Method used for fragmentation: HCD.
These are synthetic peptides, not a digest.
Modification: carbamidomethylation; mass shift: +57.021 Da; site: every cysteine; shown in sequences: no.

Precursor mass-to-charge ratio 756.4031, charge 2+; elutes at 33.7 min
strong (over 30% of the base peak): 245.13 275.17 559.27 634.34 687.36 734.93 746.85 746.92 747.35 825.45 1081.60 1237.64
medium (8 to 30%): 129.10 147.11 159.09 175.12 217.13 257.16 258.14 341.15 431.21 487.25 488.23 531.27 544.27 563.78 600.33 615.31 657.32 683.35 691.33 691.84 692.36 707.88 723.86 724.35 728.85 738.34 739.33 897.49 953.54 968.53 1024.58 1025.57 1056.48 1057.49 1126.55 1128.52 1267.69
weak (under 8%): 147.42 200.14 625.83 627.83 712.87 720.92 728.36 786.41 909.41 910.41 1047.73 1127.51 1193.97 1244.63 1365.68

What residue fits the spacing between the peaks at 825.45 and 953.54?
The peaks are 128.09 apart, matching lysine (K) with residue mass 128.09.

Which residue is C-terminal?
K, lysine.

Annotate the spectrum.
129.10 [y1-H2O]; 147.11 [y1]; 159.09 [immonium W]; 200.14 [int(AK)]; 217.13 [a2]; 245.13 [b2]; 257.16 [y2-H2O]; 258.14 [y2-NH3]; 275.17 [y2]; 341.15 [int(PDQ)]; 431.21 [b3]; 487.25 [y4]; 488.23 [b4]; 531.27 [a5]; 544.27 [y5]; 559.27 [b5]; 615.31 [y6]; 625.83 [y12-NH3++]; 634.34 [y12++]; 683.35 [b13++]; 687.36 [b6]; 707.88 [y13++]; 825.45 [y8]; 897.49 [b8]; 953.54 [y9]; 968.53 [b9]; 1024.58 [y10]; 1025.57 [b10]; 1081.60 [y11]; 1237.64 [b12]; 1267.69 [y12]; 1365.68 [b13]

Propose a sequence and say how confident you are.
- PFWGAKPLAGPDQK	high